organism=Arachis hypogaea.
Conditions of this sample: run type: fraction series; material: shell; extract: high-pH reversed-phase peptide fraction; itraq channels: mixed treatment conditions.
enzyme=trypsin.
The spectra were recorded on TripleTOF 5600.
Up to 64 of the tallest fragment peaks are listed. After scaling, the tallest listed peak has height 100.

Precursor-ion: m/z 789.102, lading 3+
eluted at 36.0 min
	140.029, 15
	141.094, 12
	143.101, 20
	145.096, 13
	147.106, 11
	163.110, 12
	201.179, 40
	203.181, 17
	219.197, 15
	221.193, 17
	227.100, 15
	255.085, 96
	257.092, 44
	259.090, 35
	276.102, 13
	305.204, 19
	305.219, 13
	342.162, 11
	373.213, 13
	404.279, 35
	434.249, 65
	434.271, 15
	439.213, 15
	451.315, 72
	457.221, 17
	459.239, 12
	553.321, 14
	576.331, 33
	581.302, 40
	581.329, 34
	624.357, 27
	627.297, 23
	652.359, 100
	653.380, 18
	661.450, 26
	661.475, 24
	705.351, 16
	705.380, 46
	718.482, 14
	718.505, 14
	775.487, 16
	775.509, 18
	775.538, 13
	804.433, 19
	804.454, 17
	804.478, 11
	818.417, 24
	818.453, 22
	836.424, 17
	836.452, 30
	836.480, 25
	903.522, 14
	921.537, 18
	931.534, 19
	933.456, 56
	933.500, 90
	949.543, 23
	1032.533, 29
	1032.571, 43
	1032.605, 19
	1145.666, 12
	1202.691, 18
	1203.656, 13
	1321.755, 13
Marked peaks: 404.279 [b(1)+], 451.315 [y(1)+], 576.331 [b(3)+], 661.450 [y(3)+], 705.380 [b(4)+], 718.482 [y(4)+], 775.487 [y(5)+], 804.433 [b(5)+], 933.500 [b(6)+], 1032.533 [b(7)+], 1203.656 [y(9)-NH3+]
Sequence: [iTRAQ8plex]-VGDEVEVLGLM[Oxidation]QGGPLK[iTRAQ8plex]
Confidence: firm
Next best: none found
Formula: C90[13C]14H177N25[15N]2O32S
Monoisotopic mass: 2364.3184 Da
Intensity explained: 24%
Bonds covered: 10 of 16
Neutral mass: 2364.284 Da
Order taken from the database: G2-D3, L8-Q12, P15-L16